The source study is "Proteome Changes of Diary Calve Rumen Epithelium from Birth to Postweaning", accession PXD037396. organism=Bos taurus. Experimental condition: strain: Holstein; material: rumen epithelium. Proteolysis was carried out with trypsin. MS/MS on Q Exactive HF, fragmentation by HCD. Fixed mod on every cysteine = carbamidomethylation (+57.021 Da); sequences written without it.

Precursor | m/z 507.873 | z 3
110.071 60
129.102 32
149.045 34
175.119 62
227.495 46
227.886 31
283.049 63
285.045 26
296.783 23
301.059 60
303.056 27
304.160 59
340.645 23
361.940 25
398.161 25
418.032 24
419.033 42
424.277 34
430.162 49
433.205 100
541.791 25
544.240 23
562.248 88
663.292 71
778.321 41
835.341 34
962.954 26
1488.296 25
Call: KHNM(ox)CGDTEEER
Assignment confidence: almost certain
Mods: oxidation on M4
Matched intensity: 50%
Cleavages seen: 7 of 11
Protein match: Glutathione S-transferase (GSTM3, Q2KIV8)
Protein's organism: Bos taurus
Observed mass: 1520.597 Da
Stretches of unproven order: K1-C5
Fragment annotation: 110.071 immonium H, 175.119 y1, 304.160 y2, 430.162 b7^2, 433.205 y3, 544.240 y4-H2O, 562.248 y4, 663.292 y5, 778.321 y6, 835.341 y7